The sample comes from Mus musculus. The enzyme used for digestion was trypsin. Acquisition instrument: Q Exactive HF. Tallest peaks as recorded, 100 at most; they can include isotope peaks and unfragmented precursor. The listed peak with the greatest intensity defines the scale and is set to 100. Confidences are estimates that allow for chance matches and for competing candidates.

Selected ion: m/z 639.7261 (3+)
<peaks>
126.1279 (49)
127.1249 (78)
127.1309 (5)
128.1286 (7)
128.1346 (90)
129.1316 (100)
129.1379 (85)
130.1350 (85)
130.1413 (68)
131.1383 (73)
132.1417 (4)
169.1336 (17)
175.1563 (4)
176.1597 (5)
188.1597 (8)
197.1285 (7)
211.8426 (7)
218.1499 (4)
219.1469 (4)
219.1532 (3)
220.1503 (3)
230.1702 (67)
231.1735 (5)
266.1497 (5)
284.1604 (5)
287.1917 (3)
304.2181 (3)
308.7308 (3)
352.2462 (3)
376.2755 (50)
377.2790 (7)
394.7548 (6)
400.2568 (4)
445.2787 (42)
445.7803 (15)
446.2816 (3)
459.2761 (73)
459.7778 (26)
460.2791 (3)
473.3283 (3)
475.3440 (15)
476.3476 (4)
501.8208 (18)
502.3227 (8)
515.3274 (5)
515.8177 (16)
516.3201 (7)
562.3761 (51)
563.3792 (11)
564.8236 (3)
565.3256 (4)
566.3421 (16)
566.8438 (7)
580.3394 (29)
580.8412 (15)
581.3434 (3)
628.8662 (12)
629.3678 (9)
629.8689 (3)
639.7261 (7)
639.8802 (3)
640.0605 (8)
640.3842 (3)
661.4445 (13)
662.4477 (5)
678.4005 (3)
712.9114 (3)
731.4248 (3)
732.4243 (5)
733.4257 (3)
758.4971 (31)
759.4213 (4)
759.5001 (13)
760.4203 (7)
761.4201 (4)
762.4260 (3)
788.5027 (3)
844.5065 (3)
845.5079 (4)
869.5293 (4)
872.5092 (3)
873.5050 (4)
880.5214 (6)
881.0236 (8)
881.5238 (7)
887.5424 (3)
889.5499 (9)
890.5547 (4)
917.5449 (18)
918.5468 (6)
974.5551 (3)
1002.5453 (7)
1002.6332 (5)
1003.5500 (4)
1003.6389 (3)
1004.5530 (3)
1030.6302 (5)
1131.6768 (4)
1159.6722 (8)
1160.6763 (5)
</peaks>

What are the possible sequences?
(tmt)-GK(tmt)SGEIEPVSVK(tmt)
Match probability: 0.99

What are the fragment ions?
129.13	reporter
128.13	reporter
129.14	reporter
130.14	reporter
127.12	reporter
459.28	b5^2
131.14	reporter
130.14	reporter
230.17	tag ion
562.38	y3
376.28	y1
126.13	reporter
758.50	y5
580.34	b7^2
459.78	b5^2 iso1
917.54	b5
169.13	int. PV-CO
515.82	b6^2
580.84	b7^2 iso1
475.34	y2
759.50	y5 iso1
661.44	y4
628.87	b8^2
563.38	y3 iso1
889.55	a5
629.37	b8^2 iso1
640.06	precursor^3 iso1
1159.67	b7
128.13	reporter
639.73	precursor^3
197.13	int. PV
377.28	y1 iso1
516.32	b6^2 iso1
394.75	b4^2
918.55	b5 iso1
284.16	int. PVS
1030.63	b6
266.15	int. PVS-H2O
662.45	y4 iso1
1002.63	a6
231.17	tag ion iso1
1160.68	b7 iso1
127.13	reporter
869.53	y6-H2O
1131.68	a7
132.14	reporter iso1
476.35	y2 iso1
890.55	a5 iso1
788.50	b4
887.54	y6
460.28	b5^2 iso2
712.91	b10-H2O^2
678.40	b9^2
581.34	b7^2 iso2
287.19	b1
1003.64	a6 iso1
629.87	b8^2 iso2

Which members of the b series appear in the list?
b1, b4, b5, b6, b7, b8 and b9.

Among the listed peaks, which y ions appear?
y1, y2, y3, y4, y5 and y6.